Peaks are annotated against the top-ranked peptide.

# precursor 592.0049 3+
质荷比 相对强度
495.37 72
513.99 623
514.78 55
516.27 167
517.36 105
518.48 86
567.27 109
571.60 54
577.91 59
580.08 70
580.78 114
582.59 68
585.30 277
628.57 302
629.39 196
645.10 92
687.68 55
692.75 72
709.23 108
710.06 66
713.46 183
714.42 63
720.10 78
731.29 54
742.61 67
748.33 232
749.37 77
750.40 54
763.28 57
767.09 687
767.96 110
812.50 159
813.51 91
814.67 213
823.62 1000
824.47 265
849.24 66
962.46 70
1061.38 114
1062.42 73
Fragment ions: y5 at 585.30, y6 at 713.46, y7 at 812.50, y9^2 at 513.99, y10^2 at 571.60, y11^2 at 645.10, y12^2 at 709.23, y13^2 at 767.09, y14^2 at 823.62, b6 at 748.33, b7 at 849.24, b8 at 962.46, b9 at 1061.38, y5-H2O at 567.27, b6-NH3 at 731.29, b14^2 or y14-H2O^2 at 814.67, y6 13C at 714.42, b6 13C at 749.37, y7 13C at 813.51, b9 13C at 1062.42
Putative peptide: KLDEFDTLVKPVLEK
Match probability: 99%
Formula: C82H136N18O25 | Calculated monoisotopic mass: 1772.9924 Da | Matched intensity: 67% | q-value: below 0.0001 | Species: Bemisia tabaci | Residues the ladder does not order: P11-K15

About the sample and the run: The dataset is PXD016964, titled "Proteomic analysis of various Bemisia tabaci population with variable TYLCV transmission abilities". Species of origin: Bemisia tabaci. Sample conditions: material: whole adult insects; medium: cotton seedlings. Proteins were subjected to digestion with trypsin. Recorded on LTQ Orbitrap Velos. MS2 resolution: low (0.5 m/z tolerance).